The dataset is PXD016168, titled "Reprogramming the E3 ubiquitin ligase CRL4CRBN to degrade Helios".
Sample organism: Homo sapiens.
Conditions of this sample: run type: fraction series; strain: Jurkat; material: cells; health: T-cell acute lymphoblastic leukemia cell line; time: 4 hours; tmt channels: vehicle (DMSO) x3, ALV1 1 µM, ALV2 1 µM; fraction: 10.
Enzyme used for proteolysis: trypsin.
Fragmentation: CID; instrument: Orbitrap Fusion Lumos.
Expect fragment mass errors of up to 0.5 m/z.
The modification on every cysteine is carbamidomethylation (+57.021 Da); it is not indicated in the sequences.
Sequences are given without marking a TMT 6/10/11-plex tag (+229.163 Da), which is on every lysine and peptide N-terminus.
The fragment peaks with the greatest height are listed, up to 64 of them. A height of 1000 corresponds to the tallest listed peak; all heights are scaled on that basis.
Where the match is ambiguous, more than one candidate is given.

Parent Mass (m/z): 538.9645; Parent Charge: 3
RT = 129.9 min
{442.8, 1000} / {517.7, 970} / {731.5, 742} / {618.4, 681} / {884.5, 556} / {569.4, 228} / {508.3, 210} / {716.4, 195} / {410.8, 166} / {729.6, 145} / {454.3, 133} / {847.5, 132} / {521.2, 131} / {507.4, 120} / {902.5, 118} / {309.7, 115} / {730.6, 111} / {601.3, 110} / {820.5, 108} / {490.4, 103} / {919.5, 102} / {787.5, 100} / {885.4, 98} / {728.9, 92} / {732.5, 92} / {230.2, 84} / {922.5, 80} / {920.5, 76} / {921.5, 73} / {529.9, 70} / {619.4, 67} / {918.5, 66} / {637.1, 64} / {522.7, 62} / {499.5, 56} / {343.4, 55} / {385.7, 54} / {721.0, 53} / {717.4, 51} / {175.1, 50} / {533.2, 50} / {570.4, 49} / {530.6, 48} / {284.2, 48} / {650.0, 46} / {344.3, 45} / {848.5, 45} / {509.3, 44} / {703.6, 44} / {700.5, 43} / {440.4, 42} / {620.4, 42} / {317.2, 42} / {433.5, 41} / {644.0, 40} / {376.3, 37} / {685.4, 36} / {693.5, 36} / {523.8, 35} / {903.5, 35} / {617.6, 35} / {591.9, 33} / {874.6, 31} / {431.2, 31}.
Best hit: IFQIPWM(ox)HAAR, probability 99%
Modifications: oxidation on M7; Theoretical neutral mass: 1613.8703 Da; Mass error: +0.8 ppm; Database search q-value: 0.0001; Protein: Interferon regulatory factor 2 (IRF2, P14316); Residues: 33-43; Taxon: Homo sapiens; Precursor neutral mass: 1613.872 Da; Residues whose order the peaks leave open: none
Identified fragments: {"175.1": "y1", "309.7": "b3 2+", "317.2": "y3", "343.4": "b1", "442.8": "y7 2+", "454.3": "y4", "490.4": "b2", "601.3": "y5", "618.4": "b3", "619.4": "b3 isotope", "650.0": "b8 2+", "685.4": "b9 2+", "721.0": "b10 2+", "731.5": "b4", "732.5": "b4 isotope", "787.5": "y6", "884.5": "y7", "885.4": "y7 isotope"}